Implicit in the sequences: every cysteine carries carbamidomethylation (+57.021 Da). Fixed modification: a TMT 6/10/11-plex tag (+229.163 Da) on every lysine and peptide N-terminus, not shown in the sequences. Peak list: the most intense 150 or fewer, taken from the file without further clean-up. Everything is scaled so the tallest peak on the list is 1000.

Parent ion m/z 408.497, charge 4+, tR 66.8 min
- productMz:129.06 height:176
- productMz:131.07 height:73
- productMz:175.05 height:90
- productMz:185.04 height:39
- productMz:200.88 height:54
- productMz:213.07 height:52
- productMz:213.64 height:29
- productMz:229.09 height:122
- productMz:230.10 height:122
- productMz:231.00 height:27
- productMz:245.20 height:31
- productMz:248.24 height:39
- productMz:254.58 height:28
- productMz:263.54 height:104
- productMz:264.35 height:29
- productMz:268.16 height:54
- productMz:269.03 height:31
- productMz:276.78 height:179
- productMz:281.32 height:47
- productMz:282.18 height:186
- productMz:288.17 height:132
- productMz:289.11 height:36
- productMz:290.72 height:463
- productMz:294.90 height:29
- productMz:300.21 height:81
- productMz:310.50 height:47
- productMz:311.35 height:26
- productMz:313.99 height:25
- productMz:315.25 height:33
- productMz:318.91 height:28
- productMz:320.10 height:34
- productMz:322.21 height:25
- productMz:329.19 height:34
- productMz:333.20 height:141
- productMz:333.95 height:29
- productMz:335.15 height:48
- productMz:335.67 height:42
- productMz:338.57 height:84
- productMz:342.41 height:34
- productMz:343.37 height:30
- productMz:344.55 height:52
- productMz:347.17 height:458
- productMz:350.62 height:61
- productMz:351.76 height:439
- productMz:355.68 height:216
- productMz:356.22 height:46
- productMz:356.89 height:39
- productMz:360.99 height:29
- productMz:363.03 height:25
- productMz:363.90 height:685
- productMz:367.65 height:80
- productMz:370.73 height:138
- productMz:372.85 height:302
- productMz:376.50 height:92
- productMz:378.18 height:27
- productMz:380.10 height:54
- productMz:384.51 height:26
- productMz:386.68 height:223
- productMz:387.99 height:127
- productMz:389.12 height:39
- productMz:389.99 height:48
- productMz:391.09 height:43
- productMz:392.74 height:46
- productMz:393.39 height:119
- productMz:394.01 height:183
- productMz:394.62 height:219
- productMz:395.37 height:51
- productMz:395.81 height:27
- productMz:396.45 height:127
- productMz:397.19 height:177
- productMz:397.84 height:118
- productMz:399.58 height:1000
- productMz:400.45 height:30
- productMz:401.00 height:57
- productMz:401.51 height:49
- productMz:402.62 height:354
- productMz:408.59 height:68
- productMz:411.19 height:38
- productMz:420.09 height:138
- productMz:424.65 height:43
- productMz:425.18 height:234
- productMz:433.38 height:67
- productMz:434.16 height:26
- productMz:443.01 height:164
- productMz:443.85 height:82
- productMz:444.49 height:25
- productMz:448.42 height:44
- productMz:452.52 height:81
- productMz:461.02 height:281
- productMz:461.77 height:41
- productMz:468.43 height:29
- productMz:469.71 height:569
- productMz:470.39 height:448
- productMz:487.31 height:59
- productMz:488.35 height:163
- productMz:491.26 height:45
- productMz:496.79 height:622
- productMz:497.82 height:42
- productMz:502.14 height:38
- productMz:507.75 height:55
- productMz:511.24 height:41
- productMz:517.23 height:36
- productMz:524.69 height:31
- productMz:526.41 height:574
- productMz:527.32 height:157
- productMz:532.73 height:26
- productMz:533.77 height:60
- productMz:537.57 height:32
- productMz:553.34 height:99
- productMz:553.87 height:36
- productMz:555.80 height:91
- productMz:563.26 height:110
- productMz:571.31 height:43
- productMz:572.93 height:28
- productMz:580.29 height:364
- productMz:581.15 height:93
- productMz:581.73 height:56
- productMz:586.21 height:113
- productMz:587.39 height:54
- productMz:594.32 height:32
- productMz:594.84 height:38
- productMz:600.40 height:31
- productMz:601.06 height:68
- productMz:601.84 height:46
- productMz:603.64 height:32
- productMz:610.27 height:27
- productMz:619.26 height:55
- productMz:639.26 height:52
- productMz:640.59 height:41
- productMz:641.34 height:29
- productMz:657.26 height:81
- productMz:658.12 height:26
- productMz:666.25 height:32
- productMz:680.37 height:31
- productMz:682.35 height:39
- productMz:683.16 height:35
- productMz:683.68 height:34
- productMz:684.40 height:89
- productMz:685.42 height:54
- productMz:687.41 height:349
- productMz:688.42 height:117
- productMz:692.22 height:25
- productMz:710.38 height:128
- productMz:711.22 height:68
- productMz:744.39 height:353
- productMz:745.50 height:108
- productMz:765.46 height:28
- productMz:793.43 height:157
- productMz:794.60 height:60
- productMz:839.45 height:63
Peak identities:
m/z 175.05: y1
m/z 288.17: y2
m/z 425.18: y3
m/z 639.26: y5
m/z 710.38: y6
m/z 355.68: y6++
m/z 839.45: y7
m/z 420.09: y7++
m/z 469.71: y8++
m/z 329.19: b1
m/z 580.29: b3
m/z 290.72: b3++
m/z 347.17: b4++
m/z 496.79: b7++
m/z 553.34: b8++
m/z 563.26: b3-NH3
m/z 397.19: y10+++ or b5++
m/z 526.41: y4 or y9++
m/z 581.15: b3 isotope
m/z 711.22: y6 isotope
Proposed peptide: VNHLVEALTHLR - high
Molecular formula: C70[13C]4H124N21[15N]O19
Calculated mass: 1629.9518 Da
Explained intensity: 28%
Bond coverage: 10 of 11
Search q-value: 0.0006
Precursor neutral mass: 1629.959 Da

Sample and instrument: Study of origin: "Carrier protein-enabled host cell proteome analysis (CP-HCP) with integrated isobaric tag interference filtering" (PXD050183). Species: Escherichia coli. The study tests how a high-abundance recombinant protein (BSA) interferes with quantification of E. coli host cell proteins in TMT-multiplexed carrier-proteome experiments. It compares MS2 and MS3 (SPS with real-time search) acquisition methods and introduces an interference detection channel to flag co-isolation and co-fragmentation. The enzyme used for digestion was trypsin. Spectra from Orbitrap Fusion, fragmentation method CID. Low-resolution MS/MS; allow 0.5 m/z on fragment masses.